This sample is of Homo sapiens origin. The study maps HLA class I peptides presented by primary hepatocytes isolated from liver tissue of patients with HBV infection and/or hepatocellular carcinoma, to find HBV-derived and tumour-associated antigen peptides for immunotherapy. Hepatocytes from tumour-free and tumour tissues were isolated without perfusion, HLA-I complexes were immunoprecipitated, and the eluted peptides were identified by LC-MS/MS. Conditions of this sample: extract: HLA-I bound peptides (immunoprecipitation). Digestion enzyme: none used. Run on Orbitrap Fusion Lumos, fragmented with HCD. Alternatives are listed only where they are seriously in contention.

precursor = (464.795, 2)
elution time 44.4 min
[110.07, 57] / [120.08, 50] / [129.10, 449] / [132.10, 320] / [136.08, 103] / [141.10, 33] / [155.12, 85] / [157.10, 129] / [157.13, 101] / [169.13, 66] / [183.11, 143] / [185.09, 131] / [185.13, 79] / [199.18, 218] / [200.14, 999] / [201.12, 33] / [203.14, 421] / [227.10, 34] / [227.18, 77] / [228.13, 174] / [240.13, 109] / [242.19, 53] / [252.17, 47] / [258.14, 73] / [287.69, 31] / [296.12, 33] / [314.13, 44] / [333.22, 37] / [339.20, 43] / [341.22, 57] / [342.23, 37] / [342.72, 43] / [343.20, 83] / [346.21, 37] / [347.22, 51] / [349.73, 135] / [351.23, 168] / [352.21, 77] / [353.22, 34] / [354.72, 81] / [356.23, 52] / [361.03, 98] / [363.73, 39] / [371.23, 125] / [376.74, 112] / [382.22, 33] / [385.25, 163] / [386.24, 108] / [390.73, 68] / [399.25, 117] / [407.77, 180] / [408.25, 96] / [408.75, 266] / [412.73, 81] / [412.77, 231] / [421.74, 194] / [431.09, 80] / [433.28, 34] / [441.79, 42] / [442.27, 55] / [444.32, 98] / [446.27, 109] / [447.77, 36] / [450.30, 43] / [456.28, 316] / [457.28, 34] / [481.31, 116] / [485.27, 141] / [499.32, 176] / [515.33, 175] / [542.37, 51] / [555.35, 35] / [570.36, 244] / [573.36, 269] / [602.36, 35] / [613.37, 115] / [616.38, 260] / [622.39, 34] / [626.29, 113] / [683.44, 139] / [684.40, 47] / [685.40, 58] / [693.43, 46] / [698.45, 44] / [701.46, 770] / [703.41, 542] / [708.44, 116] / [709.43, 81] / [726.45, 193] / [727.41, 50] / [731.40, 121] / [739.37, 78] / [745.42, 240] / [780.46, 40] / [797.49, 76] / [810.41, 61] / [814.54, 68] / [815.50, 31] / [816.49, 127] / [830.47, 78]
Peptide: NLKEKIAL
Estimated confidence: 0.99
Elemental formula: C42H77N11O12
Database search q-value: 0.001
Protein match: Syntaxin-8 (STX8, Q9UNK0)
Neutral mass: 927.575 Da
Stretches of unproven order: none
Interpreted peaks: y1 at 132.10, y2 at 203.14, y4 at 444.32, y5 at 573.36, y6 at 701.46, y6^2 at 351.23, y7 at 814.54, y7^2 at 407.77, b2 at 228.13, b3 at 356.23, b4 at 485.27, b5 at 613.37, b6 at 726.45, b6^2 at 363.73, b7 at 797.49, b7^2 at 399.25, y2-H2O at 185.13, y5-H2O at 555.35, y6-H2O at 683.44, y6-H2O^2 at 342.23, y6-NH3^2 at 342.72, b3-NH3 at 339.20, b6-H2O at 708.44, b6-NH3 at 709.43, b6-H2O^2 at 354.72, b7-NH3 at 780.46, b7-NH3^2 at 390.73, a2 at 200.14, a4 at 457.28, a6 at 698.45, p-NH3^2 at 456.28, int(KE-H2O) at 240.13, int(LK) at 242.19, int(KE) at 258.14, int(LKE-H2O) at 353.22, int(LKE) at 371.23, int(KEK) at 386.24, int(EKIA) at 442.27, int(LKEK) at 499.32